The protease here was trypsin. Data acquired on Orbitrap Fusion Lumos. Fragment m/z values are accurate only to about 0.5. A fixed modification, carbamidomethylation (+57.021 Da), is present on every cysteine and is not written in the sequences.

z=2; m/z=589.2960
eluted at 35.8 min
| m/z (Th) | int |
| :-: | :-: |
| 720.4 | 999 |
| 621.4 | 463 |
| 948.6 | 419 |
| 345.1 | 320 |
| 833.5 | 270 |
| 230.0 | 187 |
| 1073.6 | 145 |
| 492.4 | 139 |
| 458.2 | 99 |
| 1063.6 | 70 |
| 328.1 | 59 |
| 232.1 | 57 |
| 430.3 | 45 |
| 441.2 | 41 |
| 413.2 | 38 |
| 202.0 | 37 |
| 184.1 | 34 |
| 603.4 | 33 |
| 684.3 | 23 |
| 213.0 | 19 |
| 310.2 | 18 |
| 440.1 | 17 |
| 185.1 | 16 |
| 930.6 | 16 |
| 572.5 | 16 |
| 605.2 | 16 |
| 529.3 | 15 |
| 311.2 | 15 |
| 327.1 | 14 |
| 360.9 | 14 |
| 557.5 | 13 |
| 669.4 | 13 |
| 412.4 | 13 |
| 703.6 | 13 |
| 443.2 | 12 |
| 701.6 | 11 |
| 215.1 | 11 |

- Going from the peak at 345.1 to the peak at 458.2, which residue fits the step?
  The observed gap, 113.1, agrees with the residue mass of leucine or isoleucine (L/I), 113.1.

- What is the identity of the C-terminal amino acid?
  Arginine [R].

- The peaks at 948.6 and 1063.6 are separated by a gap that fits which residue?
  gap=115.0; residue=aspartate (D); residue mass=115.0

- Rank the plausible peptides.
  NDDIVEFLGR
ID confidence: confident

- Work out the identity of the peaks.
  202.0 is a2; 213.0 is b2-NH3; 230.0 is b2; 232.1 is y2; 345.1 is b3; 430.3 is a4; 441.2 is b4-NH3; 458.2 is b4; 492.4 is y4; 603.4 is y5-H2O; 621.4 is y5; 720.4 is y6; 833.5 is y7; 948.6 is y8; 1063.6 is y9

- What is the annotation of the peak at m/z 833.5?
  The peak at m/z 833.5 is assigned to y7, which represents the last 7 residues (IVEFLGR), charge 1+.